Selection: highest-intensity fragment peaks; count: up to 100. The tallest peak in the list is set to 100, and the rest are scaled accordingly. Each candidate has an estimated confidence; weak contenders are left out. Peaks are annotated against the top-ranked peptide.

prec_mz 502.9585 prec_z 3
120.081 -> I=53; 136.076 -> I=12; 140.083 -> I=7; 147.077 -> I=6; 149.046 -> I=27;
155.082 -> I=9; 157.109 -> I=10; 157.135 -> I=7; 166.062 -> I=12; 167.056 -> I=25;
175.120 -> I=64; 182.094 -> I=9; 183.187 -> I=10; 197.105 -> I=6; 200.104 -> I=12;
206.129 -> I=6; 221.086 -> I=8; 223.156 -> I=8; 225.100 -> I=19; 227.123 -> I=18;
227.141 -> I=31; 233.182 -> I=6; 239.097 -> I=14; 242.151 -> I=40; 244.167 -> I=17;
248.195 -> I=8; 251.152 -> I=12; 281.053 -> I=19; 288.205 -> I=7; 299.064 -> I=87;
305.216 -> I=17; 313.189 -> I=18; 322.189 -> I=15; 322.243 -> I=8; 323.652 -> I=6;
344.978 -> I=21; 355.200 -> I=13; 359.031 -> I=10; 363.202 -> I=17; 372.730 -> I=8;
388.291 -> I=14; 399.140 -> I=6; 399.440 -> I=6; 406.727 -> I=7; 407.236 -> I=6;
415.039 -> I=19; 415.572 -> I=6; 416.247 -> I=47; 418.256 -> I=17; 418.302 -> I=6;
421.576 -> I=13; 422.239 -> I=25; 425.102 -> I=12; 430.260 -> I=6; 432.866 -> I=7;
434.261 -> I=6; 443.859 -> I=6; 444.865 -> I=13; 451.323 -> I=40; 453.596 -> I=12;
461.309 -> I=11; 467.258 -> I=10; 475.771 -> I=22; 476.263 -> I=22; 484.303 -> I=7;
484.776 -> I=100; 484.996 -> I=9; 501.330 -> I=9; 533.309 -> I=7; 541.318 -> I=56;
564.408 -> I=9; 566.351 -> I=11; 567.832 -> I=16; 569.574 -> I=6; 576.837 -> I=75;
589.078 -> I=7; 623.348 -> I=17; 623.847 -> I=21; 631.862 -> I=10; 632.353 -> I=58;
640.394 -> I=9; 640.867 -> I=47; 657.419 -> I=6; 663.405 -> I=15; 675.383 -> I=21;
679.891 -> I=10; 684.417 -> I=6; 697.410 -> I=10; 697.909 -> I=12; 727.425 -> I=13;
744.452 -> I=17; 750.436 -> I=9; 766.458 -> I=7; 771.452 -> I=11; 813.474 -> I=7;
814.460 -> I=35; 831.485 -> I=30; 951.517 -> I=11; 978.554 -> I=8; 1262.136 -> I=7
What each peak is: 157.11 y1-H2O | 175.12 y1 | 197.11 int(HS-CO) | 200.10 int(QA) | 223.16 int(LH-CO) | 225.10 int(HS) | 227.14 b2 | 242.15 int(LQ) | 251.15 int(LH) | 313.19 int(LQA) | 322.19 int(ALH) | 355.20 b3 | 372.73 y7++ | 416.25 y8++ | 475.77 y9-H2O++ | 476.26 y9-NH3++ | 484.30 y4-NH3 | 484.78 y9++ | 501.33 y4 | 541.32 y10++ | 567.83 y11-H2O++ | 576.84 y11++ | 631.86 y12-H2O++ | 632.35 y12-NH3++ | 640.39 y6-NH3 | 640.87 y12++ | 657.42 y6 | 697.41 y13++ | 697.91 y13++ M+1 | 727.43 y7-NH3 | 744.45 y7 | 813.47 y8-H2O | 814.46 y8-NH3 | 831.49 y8 | 951.52 y9-NH3
Peptide call: (ac)-ALQALHSSGVGLRR
Conf.: 0.99
Modifications: acetylation on the N-terminus; Elemental formula: C64H111N23O19; Theoretical neutral mass: 1505.8427 Da; Share of listed intensity explained: 50%; Cleavages seen: 10 of 13; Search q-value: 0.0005; Protein match: Phosphatidate cytidylyltransferase, mitochondrial (Tamm41, Q3TUH1); Residues: 2-15; Organism: Mus musculus; Order not shown by the fragments: G9-V10, G11-R13

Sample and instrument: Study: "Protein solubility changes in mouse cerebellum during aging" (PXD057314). Derived from Mus musculus. Recorded for this sample: run type: fraction series; material: cerebellum; fraction: 64. The proteins underwent trypsin digestion. Fragment spectra were generated by HCD and measured on Orbitrap Exploris 480.